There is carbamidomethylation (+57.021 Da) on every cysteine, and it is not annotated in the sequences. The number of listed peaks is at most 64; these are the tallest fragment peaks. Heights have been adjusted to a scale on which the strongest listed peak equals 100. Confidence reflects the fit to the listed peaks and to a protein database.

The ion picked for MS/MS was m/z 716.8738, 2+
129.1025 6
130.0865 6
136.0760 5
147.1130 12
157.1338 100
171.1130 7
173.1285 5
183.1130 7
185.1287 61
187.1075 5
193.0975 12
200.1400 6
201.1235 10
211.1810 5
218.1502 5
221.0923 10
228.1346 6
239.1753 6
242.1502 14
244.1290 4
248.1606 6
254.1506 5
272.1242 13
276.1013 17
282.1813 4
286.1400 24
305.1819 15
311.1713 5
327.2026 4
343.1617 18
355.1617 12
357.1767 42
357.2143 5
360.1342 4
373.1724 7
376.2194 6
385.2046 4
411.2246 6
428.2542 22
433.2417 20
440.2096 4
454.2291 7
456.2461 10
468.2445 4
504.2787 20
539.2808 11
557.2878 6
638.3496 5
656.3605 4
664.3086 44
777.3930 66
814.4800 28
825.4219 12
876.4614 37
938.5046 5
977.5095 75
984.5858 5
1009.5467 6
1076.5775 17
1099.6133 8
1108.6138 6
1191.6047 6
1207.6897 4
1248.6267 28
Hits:
1. ALGDVTVLCAGASAK, 99%
PTMs: only the fixed ones | Molecular formula: C60H105N17O21S | Theoretical neutral mass: 1431.7392 Da | Precursor error: -4.3 ppm | Matched intensity: 75% | Cleavages seen: 13 of 14 | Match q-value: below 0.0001 | Protein match: Electron transfer flavoprotein subunit alpha (etfA, P38974) | Protein positions: 28-42 | Organism: Paracoccus denitrificans | Order taken from the database: A1-L2
Fragment annotation: 157.1338 = a2, 977.5095 = y10, 777.3930 = y8, 185.1287 = b2, 664.3086 = y7, 357.1767 = b4, 876.4614 = y9, 1248.6267 = y13, 286.1400 = internal LGD, 428.2542 = a5, 433.2417 = y5, 504.2787 = y6, 1076.5775 = y11, 305.1819 = y3, 242.1502 = b3, 272.1242 = internal GDV, 147.1130 = y1, 539.2808 = b6-H2O, 456.2461 = b5, 201.1235 = y2-NH3, 373.1724 = internal GDVT, 171.1130 = internal LG, 376.2194 = y4, 129.1025 = y1-H2O, 200.1400 = y2-H2O, 130.0865 = y1-NH3, 1191.6047 = y12, 557.2878 = b6, 638.3496 = b7-H2O, 218.1502 = y2, 360.1342 = internal CAGA, 656.3605 = b7

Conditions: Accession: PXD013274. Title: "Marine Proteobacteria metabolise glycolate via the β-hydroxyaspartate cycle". Species of origin: Paracoccus denitrificans PD1222. The sample was digested using trypsin. Mass spectrometer used: Q Exactive.